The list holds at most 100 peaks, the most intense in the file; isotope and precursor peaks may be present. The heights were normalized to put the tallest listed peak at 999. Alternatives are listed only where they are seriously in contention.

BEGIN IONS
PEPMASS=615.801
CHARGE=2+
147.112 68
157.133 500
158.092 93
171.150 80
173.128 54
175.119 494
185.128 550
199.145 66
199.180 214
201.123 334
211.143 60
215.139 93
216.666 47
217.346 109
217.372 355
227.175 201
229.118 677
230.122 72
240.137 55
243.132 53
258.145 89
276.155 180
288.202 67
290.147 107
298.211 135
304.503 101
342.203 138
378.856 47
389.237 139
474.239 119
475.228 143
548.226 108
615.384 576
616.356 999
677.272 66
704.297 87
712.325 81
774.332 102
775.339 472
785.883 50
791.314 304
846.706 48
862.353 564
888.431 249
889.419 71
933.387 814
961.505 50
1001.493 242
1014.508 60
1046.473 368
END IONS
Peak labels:
175.119	y1
290.147	y2
548.226	y4
677.272	y5
791.314	y6
862.353	y7
933.387	y8
1046.473	y9
185.128	b2
298.211	b3
158.092	y1-NH3
157.133	a2
199.180	internal LL-CO
227.175	internal LL
Best match: ALLAANEEEDR [firm]
Modifications: none
Bonds covered: 8 of 10
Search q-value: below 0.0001
Neutral mass: 1229.587 Da
Residues whose order the peaks leave open: A1-L2

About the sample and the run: Sample organism: Homo sapiens. Experimental condition: material: cells; extract: streptavidin pull-down of biotinylated proteins. Digest: trypsin. Which instrument? Q Exactive HF. Charge deconvolution was applied to those fragments whose charge was readable.